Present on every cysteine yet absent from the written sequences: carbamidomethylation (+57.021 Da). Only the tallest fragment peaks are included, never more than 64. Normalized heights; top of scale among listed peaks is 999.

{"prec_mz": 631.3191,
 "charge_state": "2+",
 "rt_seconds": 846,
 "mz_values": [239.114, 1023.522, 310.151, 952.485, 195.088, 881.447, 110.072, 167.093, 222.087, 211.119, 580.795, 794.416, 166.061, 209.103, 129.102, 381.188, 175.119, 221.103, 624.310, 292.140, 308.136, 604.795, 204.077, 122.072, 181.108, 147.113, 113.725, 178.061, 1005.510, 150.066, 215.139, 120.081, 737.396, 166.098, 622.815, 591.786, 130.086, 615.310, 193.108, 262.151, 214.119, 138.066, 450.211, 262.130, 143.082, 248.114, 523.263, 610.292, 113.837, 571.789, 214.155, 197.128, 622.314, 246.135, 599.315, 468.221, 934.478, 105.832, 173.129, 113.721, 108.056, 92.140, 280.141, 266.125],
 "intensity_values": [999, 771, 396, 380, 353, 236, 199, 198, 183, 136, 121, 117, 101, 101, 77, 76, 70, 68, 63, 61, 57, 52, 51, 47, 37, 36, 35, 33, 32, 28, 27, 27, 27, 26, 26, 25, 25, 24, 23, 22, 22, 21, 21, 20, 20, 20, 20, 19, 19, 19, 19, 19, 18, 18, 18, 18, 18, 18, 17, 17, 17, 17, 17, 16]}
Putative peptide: THAASGITNFSR
Certainty: very high
Modifications: none | Chemical formula: C53H84N18O18 | Calculated monoisotopic mass: 1260.6211 Da | Error: +2.0 ppm | Explained intensity: 72% | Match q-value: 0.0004 | Taxon: Methanothermobacter thermautotrophicus | Order not shown by the fragments: N9-F10
Ions assigned:
  175.12 y1
  262.15 y2
  523.26 y4
  624.31 y5
  737.40 y6
  794.42 y7
  881.45 y8
  952.49 y9
  1023.52 y10
  580.80 y11(2+)
  239.11 b2
  310.15 b3
  381.19 b4
  468.22 b5
  934.48 y9-H2O
  1005.51 y10-H2O
  571.79 y11-H2O(2+)
  221.10 b2-H2O
  292.14 b3-H2O
  450.21 b5-H2O
  211.12 a2
  622.31 parent-H2O(2+)
  143.08 internal AA
  181.11 internal HA-CO
  197.13 internal IT-H2O
  209.10 internal HA
  215.14 internal IT
  280.14 internal HAA
  110.07 immonium H
  120.08 immonium F
  622.82 parent-H2O(2+) iso1

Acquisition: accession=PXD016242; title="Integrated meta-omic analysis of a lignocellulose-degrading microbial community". Sample details: organism: SEM1b microbial consortium (Ruminiclostridium thermocellum, Coprothermobacter proteolyticus, Methanothermobacter thermautotrophicus and others); material: cells from culture; medium: spruce cellulose medium; time: 38 h. Enzyme: trypsin. Fragmentation by HCD; spectra measured on Q Exactive.